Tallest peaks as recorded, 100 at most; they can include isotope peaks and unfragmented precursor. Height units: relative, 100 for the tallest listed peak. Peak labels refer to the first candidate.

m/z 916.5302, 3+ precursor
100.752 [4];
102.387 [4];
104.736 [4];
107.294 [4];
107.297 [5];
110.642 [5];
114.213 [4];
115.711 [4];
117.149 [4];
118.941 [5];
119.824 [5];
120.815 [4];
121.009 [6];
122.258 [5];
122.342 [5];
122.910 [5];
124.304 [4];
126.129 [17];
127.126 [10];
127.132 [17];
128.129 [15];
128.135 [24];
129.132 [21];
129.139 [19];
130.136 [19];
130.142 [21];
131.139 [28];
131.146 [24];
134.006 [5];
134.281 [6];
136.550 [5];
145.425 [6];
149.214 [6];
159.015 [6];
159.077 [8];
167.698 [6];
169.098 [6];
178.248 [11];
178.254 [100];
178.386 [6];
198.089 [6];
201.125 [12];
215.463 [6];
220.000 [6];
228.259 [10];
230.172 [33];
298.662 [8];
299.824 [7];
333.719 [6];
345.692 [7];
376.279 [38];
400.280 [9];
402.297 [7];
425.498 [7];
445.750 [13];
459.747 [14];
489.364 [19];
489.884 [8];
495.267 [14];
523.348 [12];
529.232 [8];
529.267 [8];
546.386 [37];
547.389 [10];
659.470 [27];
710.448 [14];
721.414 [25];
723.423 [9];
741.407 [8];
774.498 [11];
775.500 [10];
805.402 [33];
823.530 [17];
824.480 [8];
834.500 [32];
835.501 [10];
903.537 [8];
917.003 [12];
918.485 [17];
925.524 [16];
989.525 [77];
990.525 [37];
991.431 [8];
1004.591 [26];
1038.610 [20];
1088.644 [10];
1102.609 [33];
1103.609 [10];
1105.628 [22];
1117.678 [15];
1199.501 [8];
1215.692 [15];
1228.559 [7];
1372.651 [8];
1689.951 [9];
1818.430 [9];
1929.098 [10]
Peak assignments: 376.279: y1 | 489.364: y2 | 546.386: y3 | 659.470: y4 | 774.498: y5 | 903.537: y6 | 1004.591: y7 | 1117.678: y8 | 805.402: b5 | 918.485: b6 | 989.525: b7 | 1102.609: b8 | 1215.692: b9 | 741.407: b5-CH4SO | 925.524: b7-CH4SO | 1038.610: b8-CH4SO | 230.172: whole tag | 126.129: reporter ion | 127.126: reporter ion | 127.132: reporter ion | 128.129: reporter ion | 128.135: reporter ion | 129.132: reporter ion | 129.139: reporter ion | 130.136: reporter ion | 130.142: reporter ion | 131.139: reporter ion | 131.146: reporter ion | 547.389: y3 M+1 | 775.500: y5 M+1 | 990.525: b7 M+1 | 1103.609: b8 M+1
Candidate sequences:
#1 [+229.1629]-AM[+15.9949]LEDIAILTGGTVITEDLGLK[+229.1629] (prob. 0.99)
Intensity explained: 53%
Bonds covered: 13 of 21
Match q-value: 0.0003
Protein match: Chaperonin GroEL (groEL, B8FNT7)
Species: Desulfitobacterium hafniense
Order taken from the database: A1-D5, T10-V14

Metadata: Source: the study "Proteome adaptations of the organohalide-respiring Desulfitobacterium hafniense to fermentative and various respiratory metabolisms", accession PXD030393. Origin (species): Desulfitobacterium hafniense DCB-2. The sample: strain: DCB-2; material: cells; extract: OFF-Gel peptide fraction; fraction: 01. Enzyme: trypsin. The mass spectrometer used was Orbitrap Fusion Lumos, with HCD as the fragmentation method.